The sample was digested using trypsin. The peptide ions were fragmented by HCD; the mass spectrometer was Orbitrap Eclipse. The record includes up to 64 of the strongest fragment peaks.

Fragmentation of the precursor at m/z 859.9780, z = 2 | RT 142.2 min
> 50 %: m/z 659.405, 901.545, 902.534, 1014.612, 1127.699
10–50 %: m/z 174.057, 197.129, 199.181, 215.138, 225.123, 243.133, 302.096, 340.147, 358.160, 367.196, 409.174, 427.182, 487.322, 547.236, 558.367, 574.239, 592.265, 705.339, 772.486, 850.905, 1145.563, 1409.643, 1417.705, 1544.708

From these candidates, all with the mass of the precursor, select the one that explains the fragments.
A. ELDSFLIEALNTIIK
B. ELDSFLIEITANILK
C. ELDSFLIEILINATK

(B)
Matched b and y fragment ions: 8 for A, 11 for B and 9 for C.

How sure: 99%
Explained peaks: a2 215.14, b2-H2O 225.12, b2 243.13, b3-H2O 340.15, b3 358.16, b4-H2O 427.18, y4 487.32, y5 558.37, b5 592.27, y6 659.41, b6 705.34, y7 772.49, y8 901.55, y9 1014.61, y10 1127.70